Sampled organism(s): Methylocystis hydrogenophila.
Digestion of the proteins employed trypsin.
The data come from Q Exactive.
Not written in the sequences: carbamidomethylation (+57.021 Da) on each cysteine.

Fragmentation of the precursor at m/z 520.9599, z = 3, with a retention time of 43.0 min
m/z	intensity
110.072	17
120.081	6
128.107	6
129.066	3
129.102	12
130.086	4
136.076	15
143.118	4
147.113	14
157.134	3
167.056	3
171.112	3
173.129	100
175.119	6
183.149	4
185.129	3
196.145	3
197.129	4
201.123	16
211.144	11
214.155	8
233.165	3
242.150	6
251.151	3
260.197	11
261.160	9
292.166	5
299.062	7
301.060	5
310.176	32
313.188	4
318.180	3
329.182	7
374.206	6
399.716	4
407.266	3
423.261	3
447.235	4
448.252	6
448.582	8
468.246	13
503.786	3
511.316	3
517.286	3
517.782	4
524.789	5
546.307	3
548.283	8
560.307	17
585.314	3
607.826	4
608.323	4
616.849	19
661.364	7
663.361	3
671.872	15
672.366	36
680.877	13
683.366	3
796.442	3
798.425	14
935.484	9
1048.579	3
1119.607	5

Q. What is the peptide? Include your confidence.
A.
1. SIQIALHHITHYK, 0.99

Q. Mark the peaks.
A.
mz,ion
173.129,a2
672.366,y11-NH3++
310.176,y2
616.849,y10++
110.072,Imm-H
560.307,y9++
201.123,b2
671.872,y11-H2O++
136.076,Imm-Y
147.113,y1
798.425,y6
680.877,y11++
468.246,y7++
129.102,y1-H2O
935.484,y7
214.155,internal IQ-CO
548.283,y4
329.182,b3
661.364,y5
242.150,internal IQ
1119.607,y9
292.166,y2-H2O
524.789,y8++
130.086,y1-NH3
313.188,internal QIA
447.235,y3
399.716,y6++
185.129,internal IA
251.151,internal LH
157.134,internal IA-CO

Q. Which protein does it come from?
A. Transglutaminase family protein (F7D13_13615, A0ABX6EJQ6, Methylocystis rosea), residues 2 to 14 (not unique: other genes encoding it, 1).

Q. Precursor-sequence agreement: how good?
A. Compared with the calculated m/z (520.9597), the error amounts to +0.4 ppm.